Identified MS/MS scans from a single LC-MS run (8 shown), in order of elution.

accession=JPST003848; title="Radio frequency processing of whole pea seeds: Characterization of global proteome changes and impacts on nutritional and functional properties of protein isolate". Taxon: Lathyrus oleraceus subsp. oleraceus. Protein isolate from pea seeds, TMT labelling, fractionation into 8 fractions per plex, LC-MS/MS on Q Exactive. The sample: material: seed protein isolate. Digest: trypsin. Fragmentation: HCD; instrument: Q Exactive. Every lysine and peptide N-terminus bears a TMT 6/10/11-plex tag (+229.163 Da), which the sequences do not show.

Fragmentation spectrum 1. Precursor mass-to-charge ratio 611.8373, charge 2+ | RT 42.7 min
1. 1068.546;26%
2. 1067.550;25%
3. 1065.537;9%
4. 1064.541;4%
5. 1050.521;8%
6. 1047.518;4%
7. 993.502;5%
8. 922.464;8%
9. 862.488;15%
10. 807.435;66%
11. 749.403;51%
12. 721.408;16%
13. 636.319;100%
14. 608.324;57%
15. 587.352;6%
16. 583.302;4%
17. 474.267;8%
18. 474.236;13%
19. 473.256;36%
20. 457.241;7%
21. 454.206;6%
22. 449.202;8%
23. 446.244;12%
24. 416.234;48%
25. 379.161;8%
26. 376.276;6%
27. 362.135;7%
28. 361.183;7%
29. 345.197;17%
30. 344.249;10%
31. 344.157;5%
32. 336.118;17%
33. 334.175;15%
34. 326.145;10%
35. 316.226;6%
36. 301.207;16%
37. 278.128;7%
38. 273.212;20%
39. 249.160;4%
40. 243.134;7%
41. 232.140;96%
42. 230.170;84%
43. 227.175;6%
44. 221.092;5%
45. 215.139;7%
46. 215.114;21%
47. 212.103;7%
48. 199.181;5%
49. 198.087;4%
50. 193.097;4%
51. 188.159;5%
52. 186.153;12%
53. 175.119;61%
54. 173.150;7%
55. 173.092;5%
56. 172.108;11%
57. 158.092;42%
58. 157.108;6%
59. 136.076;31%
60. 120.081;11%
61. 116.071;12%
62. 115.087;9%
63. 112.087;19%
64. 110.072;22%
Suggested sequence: ADGYILEGR [0.99]
Calculated monoisotopic mass: 1221.6556 Da
From protein: 40S ribosomal protein S8 (KIW84_046117, A0A9D4XLY2)
Position in protein: 190-198
Peak annotations:
175.119,y1
232.140,y2
361.183,y3
474.267,y4
587.352,y5
807.435,y7
922.464,y8
301.207,b1
416.234,b2
473.256,b3
636.319,b4
749.403,b5
862.488,b6
157.108,y1-H2O
158.092,y1-NH3
215.114,y2-NH3
344.157,y3-NH3
457.241,y4-NH3
273.212,a1
608.324,a4
721.408,a5
193.097,internal GY-CO
199.181,internal IL-CO
215.139,internal LE-CO
221.092,internal GY
227.175,internal IL
243.134,internal LE
334.175,internal GYI
336.118,internal DGY
449.202,internal DGYI
112.087,immonium R-NH3
136.076,immonium Y
230.170,intact tag

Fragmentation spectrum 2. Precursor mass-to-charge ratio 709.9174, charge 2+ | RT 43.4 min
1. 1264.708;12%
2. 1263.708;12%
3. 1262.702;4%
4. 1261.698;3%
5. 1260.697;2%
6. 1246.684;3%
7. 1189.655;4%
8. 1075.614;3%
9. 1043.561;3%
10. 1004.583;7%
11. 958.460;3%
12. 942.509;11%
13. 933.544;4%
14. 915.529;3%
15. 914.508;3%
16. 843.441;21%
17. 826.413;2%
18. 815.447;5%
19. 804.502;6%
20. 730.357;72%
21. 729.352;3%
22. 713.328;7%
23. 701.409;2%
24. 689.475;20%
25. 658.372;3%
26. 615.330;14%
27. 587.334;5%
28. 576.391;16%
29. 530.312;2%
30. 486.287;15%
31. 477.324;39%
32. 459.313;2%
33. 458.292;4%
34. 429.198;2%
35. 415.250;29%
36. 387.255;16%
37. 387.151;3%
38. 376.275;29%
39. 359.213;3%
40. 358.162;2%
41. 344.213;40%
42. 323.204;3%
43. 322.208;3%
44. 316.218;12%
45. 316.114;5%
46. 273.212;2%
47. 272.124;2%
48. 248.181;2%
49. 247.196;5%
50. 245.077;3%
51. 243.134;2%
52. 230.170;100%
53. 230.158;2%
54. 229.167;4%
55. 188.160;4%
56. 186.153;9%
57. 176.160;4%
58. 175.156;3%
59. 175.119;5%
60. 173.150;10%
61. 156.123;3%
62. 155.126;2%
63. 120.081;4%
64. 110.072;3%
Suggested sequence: NAAEDLVTK [0.99]
Calculated monoisotopic mass: 1417.8182 Da
From protein: Uncharacterized protein (KIW84_074098, A0A9D4VSV0)
Position in protein: 1075-1083
Peak annotations:
376.275,y1
477.324,y2
576.391,y3
689.475,y4
804.502,y5
933.544,y6
1004.583,y7
1075.614,y8
344.213,b1
415.250,b2
486.287,b3
615.330,b4
730.357,b5
843.441,b6
942.509,b7
1043.561,b8
459.313,y2-H2O
915.529,y6-H2O
713.328,b5-NH3
826.413,b6-NH3
316.218,a1
387.255,a2
458.292,a3
587.334,a4
815.447,a6
914.508,a7
701.409,prec-NH3²⁺
245.077,internal ED
272.124,internal AAE
316.114,internal AED
358.162,internal EDL
387.151,internal AAED
429.198,internal AEDL
230.170,intact tag

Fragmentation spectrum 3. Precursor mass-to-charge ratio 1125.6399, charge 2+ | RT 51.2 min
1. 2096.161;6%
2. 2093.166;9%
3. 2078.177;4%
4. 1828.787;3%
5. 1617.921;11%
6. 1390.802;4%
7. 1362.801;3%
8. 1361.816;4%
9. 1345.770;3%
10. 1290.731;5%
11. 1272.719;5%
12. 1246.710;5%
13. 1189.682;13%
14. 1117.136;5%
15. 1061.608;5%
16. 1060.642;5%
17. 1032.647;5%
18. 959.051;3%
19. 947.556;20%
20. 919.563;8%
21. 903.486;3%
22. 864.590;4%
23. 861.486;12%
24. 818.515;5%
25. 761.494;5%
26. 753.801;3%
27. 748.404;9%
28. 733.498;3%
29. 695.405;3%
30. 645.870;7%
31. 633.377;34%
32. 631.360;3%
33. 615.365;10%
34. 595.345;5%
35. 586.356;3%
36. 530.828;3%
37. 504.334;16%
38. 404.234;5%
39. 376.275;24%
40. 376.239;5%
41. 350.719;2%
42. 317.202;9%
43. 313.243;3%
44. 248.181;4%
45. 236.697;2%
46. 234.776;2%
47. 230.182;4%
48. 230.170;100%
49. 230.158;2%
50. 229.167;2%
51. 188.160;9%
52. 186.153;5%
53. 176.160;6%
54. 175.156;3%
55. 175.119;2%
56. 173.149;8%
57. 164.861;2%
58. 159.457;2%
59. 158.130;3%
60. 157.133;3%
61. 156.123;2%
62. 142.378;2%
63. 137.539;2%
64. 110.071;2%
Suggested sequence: SSKGELETVLDEQK [0.99]
Calculated monoisotopic mass: 2249.2723 Da
From protein: p54 protein (p54, O49927)
Position in protein: 246-259
Peak annotations:
376.275,y1
504.334,y2
633.377,y3
748.404,y4
861.486,y5
1061.608,y7
317.202,b1
404.234,b2
761.494,b3
818.515,b4
947.556,b5
1060.642,b6
1189.682,b7
595.345,b7²⁺
1290.731,b8
645.870,b8²⁺
695.405,b9²⁺
1617.921,b11
615.365,y3-H2O
1272.719,b8-H2O
376.239,a2
733.498,a3
919.563,a5
1032.647,a6
1117.136,prec-NH3²⁺
631.360,internal SKGE
230.170,intact tag

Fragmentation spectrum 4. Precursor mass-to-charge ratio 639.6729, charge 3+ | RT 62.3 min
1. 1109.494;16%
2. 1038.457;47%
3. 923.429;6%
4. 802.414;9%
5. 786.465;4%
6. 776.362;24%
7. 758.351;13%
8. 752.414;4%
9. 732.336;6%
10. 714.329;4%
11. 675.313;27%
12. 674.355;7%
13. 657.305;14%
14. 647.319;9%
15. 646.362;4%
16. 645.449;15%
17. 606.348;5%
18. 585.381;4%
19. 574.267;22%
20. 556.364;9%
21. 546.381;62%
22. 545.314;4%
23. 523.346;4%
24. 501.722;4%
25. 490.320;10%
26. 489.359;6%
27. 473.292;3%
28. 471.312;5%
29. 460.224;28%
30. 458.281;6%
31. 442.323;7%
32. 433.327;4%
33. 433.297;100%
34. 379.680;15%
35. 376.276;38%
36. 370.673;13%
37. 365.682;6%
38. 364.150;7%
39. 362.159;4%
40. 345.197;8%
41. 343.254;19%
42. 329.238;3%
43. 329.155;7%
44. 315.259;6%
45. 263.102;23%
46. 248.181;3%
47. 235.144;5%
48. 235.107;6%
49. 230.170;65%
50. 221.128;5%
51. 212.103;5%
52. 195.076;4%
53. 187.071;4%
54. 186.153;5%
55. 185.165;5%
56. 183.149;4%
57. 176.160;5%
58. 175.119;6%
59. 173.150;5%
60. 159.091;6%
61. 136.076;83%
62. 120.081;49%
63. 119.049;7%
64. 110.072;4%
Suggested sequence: DDNTTFDAYVIGK [0.99]
Calculated monoisotopic mass: 1915.9933 Da
From protein: Dienelactone hydrolase domain-containing protein (KIW84_075466, A0A9D4VWR4)
Position in protein: 47-59
Peak annotations:
376.276,y1
433.297,y2
546.381,y3
645.449,y4
345.197,b1
460.224,b2
574.267,b3
675.313,b4
776.362,b5
923.429,b6
1038.457,b7
1109.494,b8
657.305,b4-H2O
758.351,b5-H2O
647.319,a4
187.071,internal DA
235.107,internal AY
263.102,internal FD
364.150,internal TFD
120.081,immonium F
136.076,immonium Y
230.170,intact tag

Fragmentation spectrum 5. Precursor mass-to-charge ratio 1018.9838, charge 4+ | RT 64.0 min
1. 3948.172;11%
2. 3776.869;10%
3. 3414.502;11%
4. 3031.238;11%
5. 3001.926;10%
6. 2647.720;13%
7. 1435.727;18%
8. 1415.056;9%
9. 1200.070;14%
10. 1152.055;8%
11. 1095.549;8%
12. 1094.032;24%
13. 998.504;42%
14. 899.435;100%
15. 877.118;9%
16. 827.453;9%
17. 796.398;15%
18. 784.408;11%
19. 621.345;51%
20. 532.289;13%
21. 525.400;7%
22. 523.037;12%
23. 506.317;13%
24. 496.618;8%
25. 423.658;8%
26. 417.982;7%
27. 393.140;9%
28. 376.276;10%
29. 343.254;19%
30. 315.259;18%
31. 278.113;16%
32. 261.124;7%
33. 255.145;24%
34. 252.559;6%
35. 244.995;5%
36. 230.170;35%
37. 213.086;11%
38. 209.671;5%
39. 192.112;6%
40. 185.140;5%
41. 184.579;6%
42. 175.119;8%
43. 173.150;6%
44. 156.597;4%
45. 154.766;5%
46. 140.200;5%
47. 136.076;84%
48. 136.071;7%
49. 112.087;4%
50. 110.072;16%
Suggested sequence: IYDYDVYNDLGNPDSGENHARPVLGGSETYPYPR [0.90]
Calculated monoisotopic mass: 4071.9078 Da
Peak annotations:
175.119,y1
532.289,y4
796.398,y6
1435.727,y13
1094.032,y20²⁺
1200.070,y22²⁺
343.254,b1
506.317,b2
621.345,b3
784.408,b4
899.435,b5
998.504,b6
255.145,y2-NH3
315.259,a1
213.086,internal PD
261.124,internal YP
278.113,internal YN
393.140,internal YND
110.072,immonium H
112.087,immonium R-NH3
136.076,immonium Y
230.170,intact tag

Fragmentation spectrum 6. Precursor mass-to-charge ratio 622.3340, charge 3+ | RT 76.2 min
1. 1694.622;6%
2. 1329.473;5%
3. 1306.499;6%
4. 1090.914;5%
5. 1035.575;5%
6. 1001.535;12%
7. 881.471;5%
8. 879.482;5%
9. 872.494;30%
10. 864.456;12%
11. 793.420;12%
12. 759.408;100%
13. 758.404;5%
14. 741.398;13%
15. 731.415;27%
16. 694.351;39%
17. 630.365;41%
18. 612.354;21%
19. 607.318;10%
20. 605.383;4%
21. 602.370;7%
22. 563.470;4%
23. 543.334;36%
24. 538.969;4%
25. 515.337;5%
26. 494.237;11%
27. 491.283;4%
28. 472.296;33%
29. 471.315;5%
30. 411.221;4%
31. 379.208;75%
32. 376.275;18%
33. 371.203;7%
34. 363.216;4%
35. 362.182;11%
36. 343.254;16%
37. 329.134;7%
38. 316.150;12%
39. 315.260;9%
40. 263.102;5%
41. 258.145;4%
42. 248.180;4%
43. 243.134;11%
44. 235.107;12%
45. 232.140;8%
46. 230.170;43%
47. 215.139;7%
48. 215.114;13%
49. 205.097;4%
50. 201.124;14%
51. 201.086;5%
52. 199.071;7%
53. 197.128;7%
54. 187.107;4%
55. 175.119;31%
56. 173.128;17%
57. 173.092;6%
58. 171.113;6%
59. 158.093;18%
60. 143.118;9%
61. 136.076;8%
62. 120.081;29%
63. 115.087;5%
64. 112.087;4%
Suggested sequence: LEASELEAVSLDFGR [0.99]
Calculated monoisotopic mass: 1863.9781 Da
From protein: cytokinin dehydrogenase (KIW84_050497, A0A9D5ACI4)
Position in protein: 46-60
Peak annotations:
175.119,y1
232.140,y2
379.208,y3
494.237,y4
607.318,y5
694.351,y6
793.420,y7
864.456,y8
343.254,b1
472.296,b2
543.334,b3
630.365,b4
759.408,b5
872.494,b6
1001.535,b7
158.093,y1-NH3
215.114,y2-NH3
362.182,y3-NH3
612.354,b4-H2O
741.398,b5-H2O
315.260,a1
515.337,a3
602.370,a4
731.415,a5
143.118,internal AV-CO
171.113,internal AV
173.092,internal EA-CO
173.128,internal SL-CO
187.107,internal VS
201.086,internal EA
201.124,internal SL
205.097,internal FG
215.139,internal EL-CO
235.107,internal DF-CO
243.134,internal EL
258.145,internal AVS
263.102,internal DF
316.150,internal SLD
112.087,immonium R-NH3
120.081,immonium F
230.170,intact tag

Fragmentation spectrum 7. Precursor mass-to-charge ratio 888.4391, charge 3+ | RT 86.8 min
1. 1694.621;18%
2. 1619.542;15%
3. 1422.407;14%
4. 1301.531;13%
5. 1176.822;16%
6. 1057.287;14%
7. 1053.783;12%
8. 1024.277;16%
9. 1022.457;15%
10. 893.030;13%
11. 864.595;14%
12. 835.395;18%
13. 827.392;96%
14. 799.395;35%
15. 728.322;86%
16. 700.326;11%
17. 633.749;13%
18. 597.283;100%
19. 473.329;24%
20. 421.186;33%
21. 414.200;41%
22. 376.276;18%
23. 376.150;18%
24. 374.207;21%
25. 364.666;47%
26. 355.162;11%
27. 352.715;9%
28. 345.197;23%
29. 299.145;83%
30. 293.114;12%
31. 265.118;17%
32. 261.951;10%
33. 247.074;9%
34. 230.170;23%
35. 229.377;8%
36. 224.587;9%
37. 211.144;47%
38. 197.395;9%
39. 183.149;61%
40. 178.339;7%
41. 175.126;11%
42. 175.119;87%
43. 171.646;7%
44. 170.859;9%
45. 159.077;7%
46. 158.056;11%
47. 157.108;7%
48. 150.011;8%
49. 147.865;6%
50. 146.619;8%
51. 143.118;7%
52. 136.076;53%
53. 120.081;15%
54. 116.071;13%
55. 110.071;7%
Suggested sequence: DHDMVPLYETLVADSVLDMDR [0.90]
Calculated monoisotopic mass: 2662.2821 Da
Peak annotations:
175.119,y1
421.186,y3
835.395,y7
345.197,b1
597.283,b3
299.145,b3²⁺
728.322,b4
364.666,b4²⁺
827.392,b5
414.200,b5²⁺
157.108,y1-H2O
700.326,a4
799.395,a5
183.149,internal PL-CO
211.144,internal PL
247.074,internal DM
265.118,internal YE-CO
293.114,internal YE
374.207,internal PLY
110.071,immonium H
136.076,immonium Y
230.170,intact tag

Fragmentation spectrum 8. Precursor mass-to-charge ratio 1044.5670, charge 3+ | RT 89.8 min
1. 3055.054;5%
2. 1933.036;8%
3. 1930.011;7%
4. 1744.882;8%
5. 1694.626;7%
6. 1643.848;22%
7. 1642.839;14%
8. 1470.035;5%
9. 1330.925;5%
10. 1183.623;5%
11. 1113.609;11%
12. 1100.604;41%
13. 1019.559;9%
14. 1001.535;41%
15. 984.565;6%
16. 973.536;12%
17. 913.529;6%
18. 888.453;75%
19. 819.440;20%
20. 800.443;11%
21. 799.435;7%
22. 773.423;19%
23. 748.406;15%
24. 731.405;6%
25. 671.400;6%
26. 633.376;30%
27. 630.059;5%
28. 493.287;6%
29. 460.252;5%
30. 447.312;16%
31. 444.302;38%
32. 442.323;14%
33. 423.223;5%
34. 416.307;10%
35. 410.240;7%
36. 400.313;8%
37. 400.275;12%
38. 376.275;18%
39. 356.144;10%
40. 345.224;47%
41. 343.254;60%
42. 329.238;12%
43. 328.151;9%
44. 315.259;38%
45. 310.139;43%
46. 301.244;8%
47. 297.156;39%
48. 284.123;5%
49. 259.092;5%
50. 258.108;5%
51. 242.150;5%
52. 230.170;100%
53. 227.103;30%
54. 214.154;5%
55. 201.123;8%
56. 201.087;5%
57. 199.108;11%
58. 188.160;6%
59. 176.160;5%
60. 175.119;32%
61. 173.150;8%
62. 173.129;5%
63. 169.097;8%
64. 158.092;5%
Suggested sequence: VISEDDIVPETIPAQLYSIADGEAK [0.99]
Calculated monoisotopic mass: 3130.6691 Da
From protein: Villin-2 (KIW84_032499, A0A9D4XV13)
Position in protein: 241-265
Peak annotations:
376.275,y1
447.312,y2
633.376,y4
748.406,y5
819.440,y6
1019.559,y8
329.238,b1
442.323,b2
773.423,b5
888.453,b6
1001.535,b7
1100.604,b8
1113.609,y19-H2O²⁺
1933.036,b16-NH3
301.244,a1
973.536,a7
258.108,internal GEA
297.156,internal PAQ
310.139,internal PET-H2O
328.151,internal PET
410.240,internal IPAQ
230.170,intact tag